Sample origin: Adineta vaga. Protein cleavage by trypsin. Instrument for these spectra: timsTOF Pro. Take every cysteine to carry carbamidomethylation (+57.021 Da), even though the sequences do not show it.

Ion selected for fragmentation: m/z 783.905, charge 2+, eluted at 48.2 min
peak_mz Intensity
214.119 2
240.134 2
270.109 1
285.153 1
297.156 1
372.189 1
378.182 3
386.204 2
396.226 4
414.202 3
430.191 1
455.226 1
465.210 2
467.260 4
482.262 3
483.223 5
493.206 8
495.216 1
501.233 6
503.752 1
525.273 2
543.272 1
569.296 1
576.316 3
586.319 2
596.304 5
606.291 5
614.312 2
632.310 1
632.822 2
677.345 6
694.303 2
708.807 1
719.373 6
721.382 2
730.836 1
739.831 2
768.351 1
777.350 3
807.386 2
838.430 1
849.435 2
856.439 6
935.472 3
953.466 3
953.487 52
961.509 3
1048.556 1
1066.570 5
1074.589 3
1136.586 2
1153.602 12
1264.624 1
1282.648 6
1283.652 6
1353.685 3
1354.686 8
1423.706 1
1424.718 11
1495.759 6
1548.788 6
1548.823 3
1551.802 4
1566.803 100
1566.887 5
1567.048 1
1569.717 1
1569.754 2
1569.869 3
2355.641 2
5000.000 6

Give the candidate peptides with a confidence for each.
AAAAESLPHLLDCAK
Certainty: 99%

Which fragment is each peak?
b(3): 214.12
b(4): 285.15
y(3): 378.18
a(5): 386.20
b(5): 414.20
b(6)-H2O: 483.22
y(4): 493.21
b(6): 501.23
y(9)-NH3^2+: 525.27
internal PHLLD: 576.32
a(7): 586.32
b(7)-H2O: 596.30
y(5): 606.29
b(7): 614.31
y(11)-H2O^2+: 632.82
y(12)^2+: 677.35
y(6): 719.37
y(7)-H2O: 838.43
y(7): 856.44
y(8)-H2O: 935.47
y(8): 953.49
b(10): 961.51
y(9)-H2O: 1048.56
y(9): 1066.57
b(11): 1074.59
y(10)-NH3: 1136.59
y(10): 1153.60
y(11)-H2O: 1264.62
y(11): 1282.65
y(11) isotope: 1283.65
y(12): 1353.69
y(13): 1424.72
y(14): 1495.76
precursor: 1566.80